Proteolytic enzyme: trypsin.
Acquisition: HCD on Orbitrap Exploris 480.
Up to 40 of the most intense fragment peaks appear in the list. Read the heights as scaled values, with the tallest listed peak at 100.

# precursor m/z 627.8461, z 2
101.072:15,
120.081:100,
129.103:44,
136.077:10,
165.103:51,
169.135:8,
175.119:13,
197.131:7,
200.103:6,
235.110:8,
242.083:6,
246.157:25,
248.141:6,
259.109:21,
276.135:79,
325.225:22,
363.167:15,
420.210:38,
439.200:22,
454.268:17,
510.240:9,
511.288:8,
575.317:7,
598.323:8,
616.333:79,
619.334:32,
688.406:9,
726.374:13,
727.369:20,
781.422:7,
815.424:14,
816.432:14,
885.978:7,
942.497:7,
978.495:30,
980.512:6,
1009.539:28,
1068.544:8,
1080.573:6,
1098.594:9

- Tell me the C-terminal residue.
  Arginine, written R.

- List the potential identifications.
  RGVPLEEVEAR
Assignment confidence: 99%

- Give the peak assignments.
  175.119: y1 | 246.157: y2 | 942.497: y8 | 1098.594: y10 | 781.422: b7 | 1009.539: b9 | 1080.573: b10 | 619.334: precursor-NH3++
Another precursor seems to contribute: FQYAQPVKEGS, 2+, precursor 627.32. Ions: 276.135: b2 | 420.210: y4 | 439.200: b3 | 510.240: b4 | 616.333: y6 | 815.424: y8 | 978.495: y9